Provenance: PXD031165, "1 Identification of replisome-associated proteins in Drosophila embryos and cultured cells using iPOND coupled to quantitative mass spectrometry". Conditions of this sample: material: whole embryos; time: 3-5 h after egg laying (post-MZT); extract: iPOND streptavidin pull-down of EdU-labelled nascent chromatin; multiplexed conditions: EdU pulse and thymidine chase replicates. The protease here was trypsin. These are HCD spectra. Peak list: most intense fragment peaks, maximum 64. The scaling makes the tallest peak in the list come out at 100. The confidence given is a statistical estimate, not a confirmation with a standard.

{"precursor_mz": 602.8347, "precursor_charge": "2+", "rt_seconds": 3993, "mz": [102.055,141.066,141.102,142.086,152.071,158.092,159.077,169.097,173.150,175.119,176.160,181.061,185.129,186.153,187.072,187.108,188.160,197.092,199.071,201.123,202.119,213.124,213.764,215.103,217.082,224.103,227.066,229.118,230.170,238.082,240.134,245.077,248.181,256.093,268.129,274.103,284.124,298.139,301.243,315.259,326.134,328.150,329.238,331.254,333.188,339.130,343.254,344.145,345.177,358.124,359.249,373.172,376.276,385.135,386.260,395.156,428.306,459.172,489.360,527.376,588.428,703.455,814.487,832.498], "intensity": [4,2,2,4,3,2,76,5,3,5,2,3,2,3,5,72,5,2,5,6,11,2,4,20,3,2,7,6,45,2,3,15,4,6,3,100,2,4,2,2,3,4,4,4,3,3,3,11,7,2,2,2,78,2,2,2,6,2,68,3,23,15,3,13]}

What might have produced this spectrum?
SADVEDVIK(+229.16), probability 99%

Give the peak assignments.
mz,ion
274.103,b(3)
376.276,y(1)
159.077,b(2)
187.108,internal DV-CO
489.360,y(2)
230.170,cleaved tag
588.428,y(3)
215.103,internal DV
245.077,internal ED
703.455,y(4)
832.498,y(5)
344.145,internal DVE
345.177,a(4)
227.066,internal ED-H2O
256.093,b(3)-H2O
229.118,internal VE
201.123,internal VE-CO
187.072,internal AD
102.055,imm. E
814.487,y(5)-H2O
326.134,internal DVE-H2O
217.082,internal ED-CO
459.172,internal DVED
373.172,b(4)
141.066,b(2)-H2O
359.249,y(1)-NH3

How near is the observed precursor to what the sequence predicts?
We calculate m/z 602.8348, so the error is -0.1 ppm.

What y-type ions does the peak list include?
y1, y2, y3, y4 and y5.

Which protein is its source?
DNA damage-binding protein 1 (pic, Q9XYZ5), residues 1123 to 1131.

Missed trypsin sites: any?
No missed cleavages.